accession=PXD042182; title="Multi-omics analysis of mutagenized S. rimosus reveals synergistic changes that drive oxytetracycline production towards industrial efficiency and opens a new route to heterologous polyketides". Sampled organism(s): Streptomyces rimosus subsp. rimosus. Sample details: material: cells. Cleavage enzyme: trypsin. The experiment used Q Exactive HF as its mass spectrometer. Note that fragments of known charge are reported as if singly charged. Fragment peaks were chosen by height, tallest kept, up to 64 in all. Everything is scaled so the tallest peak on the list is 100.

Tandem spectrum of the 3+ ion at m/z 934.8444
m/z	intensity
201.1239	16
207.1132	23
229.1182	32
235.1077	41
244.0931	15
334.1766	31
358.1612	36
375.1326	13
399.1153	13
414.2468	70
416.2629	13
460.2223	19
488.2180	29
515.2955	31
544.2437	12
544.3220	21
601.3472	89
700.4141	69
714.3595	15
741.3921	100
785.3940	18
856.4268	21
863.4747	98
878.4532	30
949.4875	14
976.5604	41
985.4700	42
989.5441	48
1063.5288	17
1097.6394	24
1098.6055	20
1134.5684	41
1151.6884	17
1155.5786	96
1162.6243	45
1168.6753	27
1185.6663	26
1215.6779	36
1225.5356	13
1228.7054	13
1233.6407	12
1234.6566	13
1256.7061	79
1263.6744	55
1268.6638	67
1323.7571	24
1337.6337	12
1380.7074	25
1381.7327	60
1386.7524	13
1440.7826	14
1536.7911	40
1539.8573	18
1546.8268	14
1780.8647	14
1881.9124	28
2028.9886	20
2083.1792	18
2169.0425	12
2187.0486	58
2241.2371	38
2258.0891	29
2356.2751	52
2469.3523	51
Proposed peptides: {"AYVLDSALRPVAPSVTGELYVGGAGLAR": "99%"}
Formula: C126H204N34O38 | Calculated mass: 2801.5076 Da | Mass error: +1.4 ppm | Share of listed intensity explained: 44% | Cleavages seen: 17 of 27 | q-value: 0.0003 | Protein match: Tyrocidine synthase 3 (tycC3, A0ABY3YY77) | Position in protein: 2848-2875
Ion assignments: 201.1239: internal VT; 207.1132: a2+; 229.1182: internal LD; 235.1077: b2+; 334.1766: b3+; 416.2629: y4+; 544.3220: y6+; 601.3472: y7+; 700.4141: y8+; 863.4747: y9+; 976.5604: y10+; 989.5441: b9+; 1162.6243: y12+; 1185.6663: b11+; 1228.7054: a12+; 1256.7061: b12+; 1263.6744: y13+; 1440.7826: b14+; 1539.8573: b15+; 1546.8268: y16+; 2083.1792: y21+; 2241.2371: y23+; 2356.2751: y24+; 2469.3523: y25+